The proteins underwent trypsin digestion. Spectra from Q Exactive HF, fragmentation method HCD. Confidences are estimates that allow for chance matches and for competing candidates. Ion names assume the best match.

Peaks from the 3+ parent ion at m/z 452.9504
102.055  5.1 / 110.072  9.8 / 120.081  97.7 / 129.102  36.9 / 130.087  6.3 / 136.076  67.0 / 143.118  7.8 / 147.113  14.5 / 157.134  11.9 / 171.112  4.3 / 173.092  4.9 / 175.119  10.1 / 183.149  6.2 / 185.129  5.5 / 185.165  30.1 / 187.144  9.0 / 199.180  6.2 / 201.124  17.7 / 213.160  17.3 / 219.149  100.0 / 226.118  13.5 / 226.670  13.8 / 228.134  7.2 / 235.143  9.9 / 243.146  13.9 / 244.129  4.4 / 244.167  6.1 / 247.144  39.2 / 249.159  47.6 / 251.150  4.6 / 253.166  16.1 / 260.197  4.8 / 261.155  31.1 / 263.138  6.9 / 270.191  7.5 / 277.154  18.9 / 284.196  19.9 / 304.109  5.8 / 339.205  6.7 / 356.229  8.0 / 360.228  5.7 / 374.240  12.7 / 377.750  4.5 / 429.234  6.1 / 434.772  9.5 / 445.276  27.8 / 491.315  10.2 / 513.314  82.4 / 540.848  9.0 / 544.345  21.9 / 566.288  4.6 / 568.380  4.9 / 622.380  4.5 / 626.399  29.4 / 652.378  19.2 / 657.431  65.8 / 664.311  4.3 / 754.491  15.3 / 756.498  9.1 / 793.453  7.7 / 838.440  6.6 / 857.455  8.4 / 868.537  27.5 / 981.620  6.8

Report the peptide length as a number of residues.
The peptide has 11 residues.

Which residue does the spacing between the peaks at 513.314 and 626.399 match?
The spacing comes out at 113.085. That corresponds to leucine or isoleucine (L/I), residue mass 113.084.

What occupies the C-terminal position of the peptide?
That is arginine (R).

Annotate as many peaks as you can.
175.119 y1, 513.314 y4, 626.399 y5, 754.491 y6, 377.750 y6++, 868.537 y7, 434.772 y7++, 981.620 y8, 491.315 y8++, 540.848 y9++, 622.380 y10++, 277.154 b2, 270.191 y2-H2O, 249.159 a2, 339.205 int. LPQ, 356.229 int. INK, 136.076 Y immonium

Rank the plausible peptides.
LYVINKLPQLR (high, 99%)

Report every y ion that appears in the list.
y1, y4, y5, y6, y7, y8, y9 and y10.

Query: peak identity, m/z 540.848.
The ion at m/z 540.848 is y9++, corresponding to the last 9 residues (VINKLPQLR), charge 2+.